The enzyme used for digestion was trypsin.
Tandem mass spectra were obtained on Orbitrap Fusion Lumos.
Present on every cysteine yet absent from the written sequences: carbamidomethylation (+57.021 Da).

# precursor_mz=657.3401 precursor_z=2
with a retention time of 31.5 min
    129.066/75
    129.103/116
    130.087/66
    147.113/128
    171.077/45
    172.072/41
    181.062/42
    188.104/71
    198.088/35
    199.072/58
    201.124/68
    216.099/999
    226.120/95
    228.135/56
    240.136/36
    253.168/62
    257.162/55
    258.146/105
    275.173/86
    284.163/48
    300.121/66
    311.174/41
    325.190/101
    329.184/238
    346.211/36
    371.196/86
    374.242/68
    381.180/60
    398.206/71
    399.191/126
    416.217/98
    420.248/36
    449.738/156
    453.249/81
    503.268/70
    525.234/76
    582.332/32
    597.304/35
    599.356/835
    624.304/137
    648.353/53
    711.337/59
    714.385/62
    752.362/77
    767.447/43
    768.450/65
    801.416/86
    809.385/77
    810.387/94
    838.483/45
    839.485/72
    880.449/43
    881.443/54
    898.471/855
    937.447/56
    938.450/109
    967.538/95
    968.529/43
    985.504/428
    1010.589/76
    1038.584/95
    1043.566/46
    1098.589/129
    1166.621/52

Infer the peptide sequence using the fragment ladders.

Precursor record: m/z 657.3401 | charge 2+ | neutral mass 1312.666 Da.

y series, read from the C-terminus, starting from water plus a proton (19.018):
y1 147.113: +128.095 = K
y2 275.173: +128.060 = Q
y3 374.242: +99.069 = V
y5 599.356: +225.114 = a gap, perhaps P + Q
y6 714.385: +115.029 = D
y7 801.416: +87.031 = S
y8 898.471: +97.055 = P
y9 985.504: +87.033 = S
y10 1098.589: +113.085 = L/I
From the last y ion up to MH+: 215.08 = a gap, perhaps N + T, or Q + S

b series | from N-terminus | start H+ (1.007):
b2 216.099: +215.092 = a gap, perhaps N + T, or Q + S
b3 329.184: +113.085 = L/I
b4 416.217: +87.033 = S

These steps get as far as {215.092}LSPSD{225.114}VQK, leaving the gaps open. Each L may be isoleucine.

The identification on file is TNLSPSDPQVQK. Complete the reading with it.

215.092 = TN (calculated 215.091)
225.114 = PQ (calculated 225.111)
Whole peptide: calculated 1312.662 Da, measured 1312.666.

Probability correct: 99%
Peak annotations:
ion	m/z
y(1)	147.113
y(2)	275.173
y(3)	374.242
y(5)	599.356
y(6)	714.385
y(7)	801.416
y(8)	898.471
y(8)++	449.738
y(9)	985.504
y(10)	1098.589
b(2)	216.099
b(3)	329.184
b(4)	416.217
y(1)-H2O	129.103
y(1)-NH3	130.087
y(2)-H2O	257.162
y(2)-NH3	258.146
y(5)-NH3	582.332
y(8)-NH3	881.443
b(2)-H2O	198.088
b(2)-NH3	199.072
b(3)-H2O	311.174
b(4)-H2O	398.206
b(4)-NH3	399.191
a(2)	188.104
int. LS	201.124
int. PQ	226.120
int. NL	228.135
int. PSD	300.121
int. PQV	325.190
int. PQVQ	453.249
int. PSDPQ	525.234
int. PSDPQV	624.304
Probably co-isolated: RPDEVPDAGPMK, 2+, precursor 656.32. Ions: y(5) 503.268, b(5) 597.304, b(7) 809.385, b(9) 937.447